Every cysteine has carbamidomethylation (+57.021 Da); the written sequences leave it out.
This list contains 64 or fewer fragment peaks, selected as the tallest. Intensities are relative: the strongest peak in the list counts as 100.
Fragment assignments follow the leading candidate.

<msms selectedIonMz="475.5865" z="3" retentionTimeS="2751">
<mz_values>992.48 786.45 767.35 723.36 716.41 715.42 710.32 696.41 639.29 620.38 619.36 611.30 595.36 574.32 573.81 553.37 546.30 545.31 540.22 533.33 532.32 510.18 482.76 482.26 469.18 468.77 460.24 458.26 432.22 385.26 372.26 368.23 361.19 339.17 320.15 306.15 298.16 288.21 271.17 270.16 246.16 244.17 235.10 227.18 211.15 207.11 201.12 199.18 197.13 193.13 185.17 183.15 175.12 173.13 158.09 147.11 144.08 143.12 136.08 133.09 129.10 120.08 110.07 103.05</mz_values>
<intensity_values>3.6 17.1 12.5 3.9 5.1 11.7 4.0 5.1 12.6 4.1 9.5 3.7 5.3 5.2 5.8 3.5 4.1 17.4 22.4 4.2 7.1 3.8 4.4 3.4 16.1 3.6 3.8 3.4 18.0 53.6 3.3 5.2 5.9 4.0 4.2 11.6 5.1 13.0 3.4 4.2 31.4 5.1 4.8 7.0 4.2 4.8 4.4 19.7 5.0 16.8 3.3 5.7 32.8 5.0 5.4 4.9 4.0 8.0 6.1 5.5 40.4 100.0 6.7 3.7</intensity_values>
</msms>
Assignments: 110.07 is H immonium; 158.09 is y1-NH3; 175.12 is y1; 246.16 is y2; 320.15 is b6^2+; 361.19 is y3; 432.22 is y4; 469.18 is b4; 540.22 is b5; 545.31 is y5; 611.30 is a6; 639.29 is b6; 710.32 is b7; 767.35 is b8; 786.45 is y8
Proposed sequence: [Formyl]-HVGM[Oxidation]AVAGLLADAR
Est. probability: 85%
Also possible: anything else [15%]
Formula: C60H101N19O19S | Precursor mass error: +9.5 ppm | Bond coverage: 10 of 13 | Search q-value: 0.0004 | Protein's organism: Homo sapiens

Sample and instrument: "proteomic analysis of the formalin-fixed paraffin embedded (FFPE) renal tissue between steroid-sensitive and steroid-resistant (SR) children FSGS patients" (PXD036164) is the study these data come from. The sample material stems from Homo sapiens. Sample details: material: kidney biopsy, formalin-fixed paraffin-embedded; clinical group: focal segmental glomerulosclerosis (children). Enzymatic digestion was performed using trypsin. Mass spectrometer: Q Exactive HF. Fragmentation method: HCD.